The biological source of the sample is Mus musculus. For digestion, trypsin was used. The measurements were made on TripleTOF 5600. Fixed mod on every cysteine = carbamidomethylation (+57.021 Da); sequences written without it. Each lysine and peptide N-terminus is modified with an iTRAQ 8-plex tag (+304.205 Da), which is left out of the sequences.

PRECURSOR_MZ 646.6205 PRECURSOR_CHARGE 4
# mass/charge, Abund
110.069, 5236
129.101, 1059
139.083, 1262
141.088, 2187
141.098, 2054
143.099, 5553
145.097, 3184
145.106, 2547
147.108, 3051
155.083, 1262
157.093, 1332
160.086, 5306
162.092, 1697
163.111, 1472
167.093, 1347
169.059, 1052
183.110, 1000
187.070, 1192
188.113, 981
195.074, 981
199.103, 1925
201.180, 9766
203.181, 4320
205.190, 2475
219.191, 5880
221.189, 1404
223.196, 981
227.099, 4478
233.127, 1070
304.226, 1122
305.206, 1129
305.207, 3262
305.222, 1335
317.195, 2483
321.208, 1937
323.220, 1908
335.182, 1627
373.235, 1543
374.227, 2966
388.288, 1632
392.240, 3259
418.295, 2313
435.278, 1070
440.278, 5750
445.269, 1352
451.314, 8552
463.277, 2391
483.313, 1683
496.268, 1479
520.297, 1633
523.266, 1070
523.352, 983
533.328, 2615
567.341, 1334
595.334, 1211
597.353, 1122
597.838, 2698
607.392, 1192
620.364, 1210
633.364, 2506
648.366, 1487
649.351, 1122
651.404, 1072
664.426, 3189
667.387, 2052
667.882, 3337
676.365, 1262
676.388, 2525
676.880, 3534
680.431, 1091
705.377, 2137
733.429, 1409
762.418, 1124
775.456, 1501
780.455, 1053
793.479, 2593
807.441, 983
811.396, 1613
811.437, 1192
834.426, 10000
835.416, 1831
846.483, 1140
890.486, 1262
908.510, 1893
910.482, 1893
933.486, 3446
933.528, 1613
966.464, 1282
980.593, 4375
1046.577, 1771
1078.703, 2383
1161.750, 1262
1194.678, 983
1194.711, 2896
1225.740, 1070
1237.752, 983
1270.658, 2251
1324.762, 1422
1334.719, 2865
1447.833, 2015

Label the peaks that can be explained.
y1 = 451.314 | b6 2+ = 597.838 | b7 2+ = 633.364 | y4 = 664.426 | b8-H2O 2+ = 667.882 | b8 2+ = 676.880 | b9 2+ = 733.429 | y5-H2O = 775.456 | y5 = 793.479 | b11 2+ = 846.483 | b4 = 980.593 | b6 = 1194.678 | b9-H2O = 1447.833

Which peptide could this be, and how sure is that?
GKADVDASLPEVEGGVK, 0.99

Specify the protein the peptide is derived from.
AHNAK nucleoprotein (Ahnak, E9Q616), residues 1460 to 1476.

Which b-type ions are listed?
b4, b6, b7, b8, b9 and b11.

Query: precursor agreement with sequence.
From the calculated m/z, 646.6244, an error of -6.0 ppm follows.